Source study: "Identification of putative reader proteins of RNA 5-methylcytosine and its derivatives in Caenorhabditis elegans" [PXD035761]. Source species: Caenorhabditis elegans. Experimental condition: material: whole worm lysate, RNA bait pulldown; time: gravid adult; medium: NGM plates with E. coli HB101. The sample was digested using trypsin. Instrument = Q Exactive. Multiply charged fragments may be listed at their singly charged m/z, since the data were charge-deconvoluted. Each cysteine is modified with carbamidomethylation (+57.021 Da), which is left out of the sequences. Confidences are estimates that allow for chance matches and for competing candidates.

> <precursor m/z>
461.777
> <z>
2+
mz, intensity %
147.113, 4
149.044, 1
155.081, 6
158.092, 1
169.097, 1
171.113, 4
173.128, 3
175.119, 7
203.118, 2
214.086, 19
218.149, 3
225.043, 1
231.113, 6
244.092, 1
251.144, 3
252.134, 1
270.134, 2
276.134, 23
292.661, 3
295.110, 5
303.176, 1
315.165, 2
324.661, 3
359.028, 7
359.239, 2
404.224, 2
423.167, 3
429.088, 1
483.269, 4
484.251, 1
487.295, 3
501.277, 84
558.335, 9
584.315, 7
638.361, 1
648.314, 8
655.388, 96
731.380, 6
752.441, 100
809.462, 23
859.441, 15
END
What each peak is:
int. GP: 155.08
y1-NH3: 158.09
int. PA: 169.10
b2: 171.11
y1: 175.12
int. GPP: 252.13
y3: 359.24
y4: 487.30
y5: 558.34
y6-NH3: 638.36
y6: 655.39
y7: 752.44
y8: 809.46
Peptide matches:
#1 IGPPAQAIR, 99%
Modifications: none
Elemental formula: C41H71N13O11
Calculated mass: 921.5396 Da
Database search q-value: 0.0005